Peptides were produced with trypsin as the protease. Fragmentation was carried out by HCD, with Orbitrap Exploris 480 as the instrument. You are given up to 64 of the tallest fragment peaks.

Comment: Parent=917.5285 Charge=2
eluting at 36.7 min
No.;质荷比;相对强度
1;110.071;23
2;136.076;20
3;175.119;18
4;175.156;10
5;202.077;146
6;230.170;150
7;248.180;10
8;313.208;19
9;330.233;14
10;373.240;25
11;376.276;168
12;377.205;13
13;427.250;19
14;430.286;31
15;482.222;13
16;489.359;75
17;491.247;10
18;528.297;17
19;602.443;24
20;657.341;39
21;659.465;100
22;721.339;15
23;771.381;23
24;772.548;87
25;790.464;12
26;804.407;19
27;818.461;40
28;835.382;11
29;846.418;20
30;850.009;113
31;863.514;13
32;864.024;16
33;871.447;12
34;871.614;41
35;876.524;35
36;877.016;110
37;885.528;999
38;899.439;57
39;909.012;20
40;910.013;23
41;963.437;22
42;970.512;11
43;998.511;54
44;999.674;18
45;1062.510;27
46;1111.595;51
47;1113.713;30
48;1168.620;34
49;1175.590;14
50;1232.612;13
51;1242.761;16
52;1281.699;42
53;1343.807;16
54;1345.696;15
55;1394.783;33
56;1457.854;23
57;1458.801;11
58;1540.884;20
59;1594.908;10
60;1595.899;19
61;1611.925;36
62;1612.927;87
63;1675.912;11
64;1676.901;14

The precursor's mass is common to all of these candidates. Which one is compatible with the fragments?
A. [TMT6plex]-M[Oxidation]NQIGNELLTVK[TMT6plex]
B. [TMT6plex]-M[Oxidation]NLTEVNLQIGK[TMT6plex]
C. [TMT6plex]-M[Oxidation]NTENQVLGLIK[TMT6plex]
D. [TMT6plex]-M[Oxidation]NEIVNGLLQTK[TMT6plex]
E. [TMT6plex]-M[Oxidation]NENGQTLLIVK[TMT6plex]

C, peptide [TMT6plex]-M[Oxidation]NTENQVLGLIK[TMT6plex]. The b and y ions that match come to 6 for A, 6 for B, 20 for C, 6 for D and 6 for E.

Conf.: very strong, 99%
Fragment matches: 230.170 cleaved tag, 376.276 y1, 377.205 b1, 427.250 b2-64, 489.359 y2, 491.247 b2, 528.297 b3-64, 602.443 y3, 657.341 b4-64, 659.465 y4, 721.339 b4, 771.381 b5-64, 772.548 y5, 835.382 b5, 871.614 y6, 885.528 parent-64^2, 899.439 b6-64, 909.012 parent-17^2, 963.437 b6, 998.511 b7-64, 999.674 y7, 1062.510 b7, 1111.595 b8-64, 1113.713 y8, 1168.620 b9-64, 1175.590 b8, 1232.612 b9, 1242.761 y9, 1281.699 b10-64, 1343.807 y10, 1345.696 b10, 1394.783 b11-64, 1457.854 y11